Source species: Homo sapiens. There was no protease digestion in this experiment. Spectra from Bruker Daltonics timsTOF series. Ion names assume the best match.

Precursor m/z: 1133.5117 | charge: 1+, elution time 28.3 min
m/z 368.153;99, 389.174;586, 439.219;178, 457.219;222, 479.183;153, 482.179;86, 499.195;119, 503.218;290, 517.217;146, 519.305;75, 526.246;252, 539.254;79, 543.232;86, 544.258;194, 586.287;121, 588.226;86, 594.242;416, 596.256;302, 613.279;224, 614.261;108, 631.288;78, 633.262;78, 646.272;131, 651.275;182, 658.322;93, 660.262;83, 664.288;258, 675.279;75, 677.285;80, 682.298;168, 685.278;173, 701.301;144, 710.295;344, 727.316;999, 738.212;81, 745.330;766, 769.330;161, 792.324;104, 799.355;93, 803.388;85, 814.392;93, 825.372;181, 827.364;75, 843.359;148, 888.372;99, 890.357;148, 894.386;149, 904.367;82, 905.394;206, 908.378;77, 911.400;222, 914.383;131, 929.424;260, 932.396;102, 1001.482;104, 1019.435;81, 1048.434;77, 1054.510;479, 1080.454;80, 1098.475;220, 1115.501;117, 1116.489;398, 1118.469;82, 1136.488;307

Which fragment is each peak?
389.174 y3; 503.218 y4; 677.285 y6; 792.324 y7; 905.394 y8; 457.219 b4; 544.258 b5; 631.288 b6; 745.330 b7; 929.424 b9; 660.262 y6-NH3; 888.372 y8-NH3; 526.246 b5-H2O; 613.279 b6-H2O; 727.316 b7-H2O; 825.372 b8-NH3; 911.400 b9-H2O; 1115.501 p-H2O; 1116.489 p-NH3

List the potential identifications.
EVLDSSNPSW
Conf.: 99%
Competing matches: none